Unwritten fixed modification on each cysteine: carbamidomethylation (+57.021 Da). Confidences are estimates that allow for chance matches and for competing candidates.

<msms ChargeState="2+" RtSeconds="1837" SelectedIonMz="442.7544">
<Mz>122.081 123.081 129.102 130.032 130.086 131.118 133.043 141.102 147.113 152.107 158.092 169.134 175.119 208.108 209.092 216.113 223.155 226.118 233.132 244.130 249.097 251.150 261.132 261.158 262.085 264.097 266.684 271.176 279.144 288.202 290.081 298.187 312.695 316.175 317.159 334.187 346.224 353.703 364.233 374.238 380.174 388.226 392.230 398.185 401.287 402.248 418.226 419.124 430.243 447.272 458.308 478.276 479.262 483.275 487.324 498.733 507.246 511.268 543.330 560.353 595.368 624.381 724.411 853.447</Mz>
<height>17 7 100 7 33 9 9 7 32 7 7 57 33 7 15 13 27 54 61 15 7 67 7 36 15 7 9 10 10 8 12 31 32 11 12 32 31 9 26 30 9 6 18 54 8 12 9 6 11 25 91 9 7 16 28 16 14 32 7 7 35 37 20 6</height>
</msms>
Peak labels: y1 147.113; y2 261.158; y3 374.238; y4 487.324; y5 624.381; y5 2+ 312.695; b3 398.185; b4 511.268; y1-H2O 129.102; y1-NH3 130.086; y2-NH3 244.130; b3-CH4SO 334.187; b3-H2O 380.174; b4-CH4SO 447.272; b5-CH4SO 560.353; a2 233.132; a4 483.275; internal IHL 364.233; internal HLIN 478.276
Suggested sequence: M[Oxidation]IHLINK
Estimated confidence: confident
Modifications: oxidation on M1 | Formula: C39H69N11O10S | Calculated mass: 883.4950 Da | Mass error: -0.8 ppm | Explained intensity: 44% | Cleavage: one end was not made by the enzyme | Order not fixed by the main ion series: M1-I2

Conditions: The biological material was derived from Mus musculus. Recorded for this sample: material: urine; treatment: untreated (before hormone pellet); time: 0 weeks. Proteins were subjected to digestion with trypsin. Acquisition: HCD on Q Exactive.